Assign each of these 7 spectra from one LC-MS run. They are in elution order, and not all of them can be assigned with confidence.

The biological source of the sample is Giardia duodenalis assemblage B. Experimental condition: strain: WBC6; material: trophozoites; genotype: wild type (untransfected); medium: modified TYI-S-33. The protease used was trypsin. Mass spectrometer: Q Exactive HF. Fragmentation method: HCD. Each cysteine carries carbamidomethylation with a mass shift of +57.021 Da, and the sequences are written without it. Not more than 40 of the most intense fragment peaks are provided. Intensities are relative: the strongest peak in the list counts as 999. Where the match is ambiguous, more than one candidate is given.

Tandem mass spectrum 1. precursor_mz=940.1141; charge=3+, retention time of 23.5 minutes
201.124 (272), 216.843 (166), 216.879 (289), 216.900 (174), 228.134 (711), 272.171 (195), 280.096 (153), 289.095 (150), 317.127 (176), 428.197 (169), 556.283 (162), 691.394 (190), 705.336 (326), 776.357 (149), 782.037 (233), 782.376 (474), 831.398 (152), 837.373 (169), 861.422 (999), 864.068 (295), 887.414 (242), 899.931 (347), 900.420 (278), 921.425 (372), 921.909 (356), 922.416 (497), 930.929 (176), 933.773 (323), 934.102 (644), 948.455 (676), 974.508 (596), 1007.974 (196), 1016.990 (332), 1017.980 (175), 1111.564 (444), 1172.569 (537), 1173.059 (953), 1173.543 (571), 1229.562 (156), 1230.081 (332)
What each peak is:
y2 +PR	272.17
y6	705.34
y8 +GV	861.42
y9 +I	974.51
y10 +H	1111.56
y10^2+	556.28
y16^2+	831.40
y17^2+ +H	899.93
y18^2+ +P	948.46
y19^2+ +H	1016.99
y22^2+ +PVD	1172.57
y23^2+ +N	1229.56
y25^3+ +AM	887.41
b3 +GVA	228.13
b9	921.43
b18^2+	921.91
y19-H2O^2+	1007.97
prec-NH3^3+	933.77
int(AMN)	317.13
b18^2+ iso1	922.42
prec-NH3^3+ iso1	934.10
Rank 1: GVAMNPVDHPHGGGNHQHIGVSSCVPR with an M+2 precursor
ID confidence: strong, 90%
Also possible: none
Explained intensity: 61% | Measured neutral mass: 2817.320 Da (M+2 peak)

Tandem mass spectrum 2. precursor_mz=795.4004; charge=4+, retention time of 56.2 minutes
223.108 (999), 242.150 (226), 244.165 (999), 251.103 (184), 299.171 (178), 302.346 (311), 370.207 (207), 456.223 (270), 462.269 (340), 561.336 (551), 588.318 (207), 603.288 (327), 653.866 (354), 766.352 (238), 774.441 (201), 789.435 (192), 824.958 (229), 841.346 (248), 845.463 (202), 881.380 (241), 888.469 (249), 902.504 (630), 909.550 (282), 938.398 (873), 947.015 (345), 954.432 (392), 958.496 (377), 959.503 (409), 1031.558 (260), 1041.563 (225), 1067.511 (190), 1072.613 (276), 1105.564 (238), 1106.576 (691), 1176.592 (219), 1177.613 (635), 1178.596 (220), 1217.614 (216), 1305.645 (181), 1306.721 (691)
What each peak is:
y9	909.55
y10 +Y	1072.61
y12 +PH	1306.72
y12^2+	653.87
y15^2+ +TGL	789.44
y16^2+ +A	824.96
y18^2+ +PF	947.02
b2 +SY	251.10
a2	223.11
int(LAG)	242.15
int(PPFN)	456.22
int(PPFNF)	603.29
int(PPFNFY)	766.35
Rank 1: SYPPFNFYDGPPFATGLPHYGHLLAGTIK with an M+1 precursor
ID confidence: moderate, 80%
Also possible: SYPPFN(+0.98)FYDGPPFATGLPHYGHLLAGTIK - very weak, 10%
Measured neutral mass: 3177.572 Da (M+1 peak)

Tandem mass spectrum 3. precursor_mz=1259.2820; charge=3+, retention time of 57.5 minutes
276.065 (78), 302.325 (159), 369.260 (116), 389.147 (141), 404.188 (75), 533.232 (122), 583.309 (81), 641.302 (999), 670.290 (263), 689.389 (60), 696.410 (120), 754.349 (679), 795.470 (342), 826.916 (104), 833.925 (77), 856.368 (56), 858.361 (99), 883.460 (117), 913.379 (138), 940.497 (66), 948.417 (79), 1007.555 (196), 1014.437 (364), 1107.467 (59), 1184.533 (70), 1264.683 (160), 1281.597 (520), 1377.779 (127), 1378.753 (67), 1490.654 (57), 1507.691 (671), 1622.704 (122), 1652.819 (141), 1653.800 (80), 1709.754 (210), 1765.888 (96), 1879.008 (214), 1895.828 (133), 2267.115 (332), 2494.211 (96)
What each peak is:
y3 +NDR	404.19
y4 +E	533.23
y5 +H	670.29
y6 +W	856.37
y7 +G	913.38
y8 +T	1014.44
y10 +GI	1184.53
y11 +P	1281.60
y11^2+	641.30
y13 +PE	1507.69
y13^2+	754.35
y14 +D	1622.70
y15 +S	1709.75
y16 +W	1895.83
y16^2+	948.42
b3 +IVR	369.26
b6 +PTE	696.41
b7 +V	795.47
b9 +PD	1007.56
b12 +SGL	1264.68
b13 +L	1377.78
b13^2+	689.39
b15 +CD	1652.82
b15^2+	826.92
b16 +L	1765.89
b16^2+	883.46
b17 +L	1879.01
b20 +WSD	2267.12
y13-NH3	1490.65
int(CD)	276.07
int(LCD)	389.15
int(PDSGLL)	583.31
Rank 1: IVRPTEVPDSGLLCDLLWSDPEPGITGWHENDR with an M+2 precursor
ID confidence: very strong, 99%
Also possible: none
Explained intensity: 91% | Measured neutral mass: 3774.824 Da (M+2 peak)

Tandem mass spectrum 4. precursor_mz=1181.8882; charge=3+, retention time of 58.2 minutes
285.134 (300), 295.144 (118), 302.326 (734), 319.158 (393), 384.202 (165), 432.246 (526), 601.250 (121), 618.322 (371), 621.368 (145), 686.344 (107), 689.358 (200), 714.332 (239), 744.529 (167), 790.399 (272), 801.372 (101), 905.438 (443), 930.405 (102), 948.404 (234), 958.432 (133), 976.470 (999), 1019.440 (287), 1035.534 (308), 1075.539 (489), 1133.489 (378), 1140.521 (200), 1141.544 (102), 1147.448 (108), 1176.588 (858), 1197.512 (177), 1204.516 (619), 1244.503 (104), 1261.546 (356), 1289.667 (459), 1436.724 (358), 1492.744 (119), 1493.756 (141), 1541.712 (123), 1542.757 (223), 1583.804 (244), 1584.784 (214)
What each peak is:
y3 +DGK	319.16
y4 +L	432.25
y5 +W	618.32
y6 +A	689.36
y7 +T	790.40
y8 +D	905.44
y9 +A	976.47
y10 +V	1075.54
y11 +T	1176.59
y12 +L	1289.67
y13 +F	1436.72
y14 +F	1583.80
y21^2+	1141.54
b2 +HF	285.13
b3 +V	384.20
b5 +GC	601.25
b6 +L	714.33
b7 +S	801.37
b8 +M(+15.99)	948.40
b9 +A	1019.44
b10 +N	1133.49
b11 +A	1204.52
b12 +G	1261.55
b8-H2O	930.41
b11-CH4SO	1140.52
b12-NH3	1244.50
a6	686.34
int(FF)	295.14
Rank 1: HFVGCLSM(+15.99)ANAGPNTNGSQFFLTVADTAWLDGK with an M+1 precursor
ID confidence: strong, 85%
Also possible: HFVGCLSM(+15.99)ANAGPNTN(+0.98)GSQFFLTVADTAWLDGK - very weak, 10%
Explained intensity: 78% | Measured neutral mass: 3542.643 Da (M+1 peak)

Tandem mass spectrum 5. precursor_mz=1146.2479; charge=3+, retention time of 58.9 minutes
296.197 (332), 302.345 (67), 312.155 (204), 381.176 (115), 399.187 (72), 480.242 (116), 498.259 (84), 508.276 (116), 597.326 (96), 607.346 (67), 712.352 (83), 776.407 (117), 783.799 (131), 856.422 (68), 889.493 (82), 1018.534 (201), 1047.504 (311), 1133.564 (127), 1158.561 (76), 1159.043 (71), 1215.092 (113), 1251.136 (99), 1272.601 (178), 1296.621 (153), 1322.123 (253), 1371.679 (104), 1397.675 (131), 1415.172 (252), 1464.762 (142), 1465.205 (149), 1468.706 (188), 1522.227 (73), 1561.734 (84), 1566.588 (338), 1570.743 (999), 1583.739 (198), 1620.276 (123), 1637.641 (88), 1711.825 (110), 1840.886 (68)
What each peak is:
y6	776.41
y7 +I	889.49
y8 +E	1018.53
y9 +D	1133.56
y10 +Y	1296.62
y11 +T	1397.68
y12 +A	1468.71
y13 +D	1583.74
y14 +K	1711.83
y14^2+	856.42
y15 +E	1840.89
y19^2+	1158.56
y20^2+ +L	1215.09
y21^2+ +D	1272.60
y22^2+ +V	1322.12
y23^2+ +V	1371.68
y24^2+ +S	1415.17
y26^2+ +DV	1522.23
y27^2+ +P	1570.74
y27^3+	1047.50
y28^2+ +V	1620.28
b3 +VPV	296.20
b5 +PD	508.28
b6 +V	607.35
y27-H2O^2+	1561.73
b14-H2O	1464.76
int(VPD)	312.16
int(PDVS)	399.19
int(PDVSV)	498.26
int(PDVSVV)	597.33
Rank 1: VPVPDVSVVDLTCTLEKDATYDEICAEIKR with an M+1 precursor
ID confidence: strong, 90%
Also possible: none
Explained intensity: 80% | Measured neutral mass: 3435.722 Da (M+1 peak)

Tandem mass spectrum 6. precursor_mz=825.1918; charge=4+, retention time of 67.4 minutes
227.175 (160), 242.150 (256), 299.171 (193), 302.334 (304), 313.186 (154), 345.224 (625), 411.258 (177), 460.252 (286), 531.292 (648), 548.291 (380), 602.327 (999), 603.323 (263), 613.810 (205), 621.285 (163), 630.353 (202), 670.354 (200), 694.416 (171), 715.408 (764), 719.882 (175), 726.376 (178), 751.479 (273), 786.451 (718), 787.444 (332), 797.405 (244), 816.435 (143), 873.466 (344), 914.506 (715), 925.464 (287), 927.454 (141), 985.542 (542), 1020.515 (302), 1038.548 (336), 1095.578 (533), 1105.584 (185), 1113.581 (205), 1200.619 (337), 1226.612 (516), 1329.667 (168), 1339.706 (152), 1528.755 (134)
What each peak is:
y3 +GLR	345.22
y4 +D	460.25
y5 +A	531.29
y6 +A	602.33
y7 +L	715.41
y8 +A	786.45
y9 +Q	914.51
y10 +A	985.54
y11 +Q	1113.58
y12 +S	1200.62
y13 +E	1329.67
y16 +GAA	1528.76
b2 +LI	227.18
b6	726.38
b7 +A	797.41
b8 +Q	925.46
b9 +I	1038.55
b10 +G	1095.58
y11-H2O^2+	548.29
int(IQ)	242.15
int(QIG)	299.17
int(AQI)	313.19
Rank 1: LIQDQQAQIGM(+15.99)LVAQLGAAESQAQALAADGLR with an M+3 precursor
ID confidence: strong, 90%
Also possible: none
Explained intensity: 68% | Measured neutral mass: 3296.738 Da (M+3 peak)

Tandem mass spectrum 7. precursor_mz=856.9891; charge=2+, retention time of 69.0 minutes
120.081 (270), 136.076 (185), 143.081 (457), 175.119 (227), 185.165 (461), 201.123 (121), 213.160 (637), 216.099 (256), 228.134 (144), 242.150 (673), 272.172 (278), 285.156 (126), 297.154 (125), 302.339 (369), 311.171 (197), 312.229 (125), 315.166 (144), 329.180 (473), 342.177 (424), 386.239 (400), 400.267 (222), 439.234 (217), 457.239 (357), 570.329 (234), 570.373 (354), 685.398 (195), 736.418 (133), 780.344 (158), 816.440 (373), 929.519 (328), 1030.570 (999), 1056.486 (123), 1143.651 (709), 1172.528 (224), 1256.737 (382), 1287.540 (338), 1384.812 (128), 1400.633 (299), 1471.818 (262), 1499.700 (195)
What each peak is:
y1 +R	175.12
y2 +P	272.17
y3 +K	400.27
y5 +GI	570.37
y6 +D	685.40
y7 +M	816.44
y8 +L	929.52
y9 +T	1030.57
y10 +L	1143.65
y11 +L	1256.74
y12 +Q	1384.81
y13 +S	1471.82
y13^2+	736.42
b1 +(+43.01)-V	143.08
b2 +V	242.15
b3 +S	329.18
b4 +Q	457.24
b5 +L	570.33
b3-H2O	311.17
b4-H2O	439.23
int(SQ)	216.10
int(VSQ-H2O)	297.15
int(VSQ)	315.17
Rank 1: (+43.01)-VVSQLLTLMDGIKPR
ID confidence: strong, 90%
Also possible: none
Error: -1.1 ppm | Explained intensity: 63% | Measured neutral mass: 1711.964 Da